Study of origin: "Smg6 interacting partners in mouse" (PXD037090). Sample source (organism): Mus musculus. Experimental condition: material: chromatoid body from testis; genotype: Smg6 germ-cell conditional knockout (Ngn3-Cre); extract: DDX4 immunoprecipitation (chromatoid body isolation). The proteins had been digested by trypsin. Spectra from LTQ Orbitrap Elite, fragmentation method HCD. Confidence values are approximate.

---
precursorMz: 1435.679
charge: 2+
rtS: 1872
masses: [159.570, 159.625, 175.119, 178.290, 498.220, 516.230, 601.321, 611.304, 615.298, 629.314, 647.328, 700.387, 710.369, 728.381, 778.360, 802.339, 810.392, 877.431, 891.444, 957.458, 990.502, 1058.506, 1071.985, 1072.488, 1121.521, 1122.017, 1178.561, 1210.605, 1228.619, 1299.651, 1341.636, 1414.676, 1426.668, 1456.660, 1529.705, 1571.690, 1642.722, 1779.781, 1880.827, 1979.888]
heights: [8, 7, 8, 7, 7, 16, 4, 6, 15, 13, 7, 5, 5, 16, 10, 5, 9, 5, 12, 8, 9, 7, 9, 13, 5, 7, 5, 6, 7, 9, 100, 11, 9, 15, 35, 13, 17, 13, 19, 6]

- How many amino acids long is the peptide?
  24 amino acid residues.

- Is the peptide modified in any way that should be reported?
  Yes. On the peptide: carbamidomethylation on C20.

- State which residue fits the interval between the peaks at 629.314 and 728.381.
  The residue mass of valine (V) is 99.068, which matches the gap of 99.067.

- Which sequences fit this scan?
  1. IGSEELVYVTHADDPWTFYC(cam)QLAR	confident

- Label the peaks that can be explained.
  {"y1": 175.119, "y5": 647.328, "y6": 810.392, "y7": 957.458, "y8": 1058.506, "y10": 1341.636, "y11": 1456.660, "y12": 1571.690, "y13": 1642.722, "y14": 1779.781, "y15": 1880.827, "y16": 1979.888, "y17++": 1071.985, "y18++": 1121.521, "b5": 516.230, "b6": 629.314, "b7": 728.381, "b8": 891.444, "b9": 990.502, "b11": 1228.619, "b12": 1299.651, "b13": 1414.676, "b14": 1529.705, "b5-H2O": 498.220, "b6-H2O": 611.304, "b7-H2O": 710.369, "b11-H2O": 1210.605, "a6": 601.321, "a7": 700.387, "precursor-H2O++": 1426.668, "y17++ iso1": 1072.488, "y18++ iso1": 1122.017}

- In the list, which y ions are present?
  y1, y5, y6, y7, y8, y10, y11, y12, y13, y14, y15, y16, y17 and y18.

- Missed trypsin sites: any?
  Zero missed sites.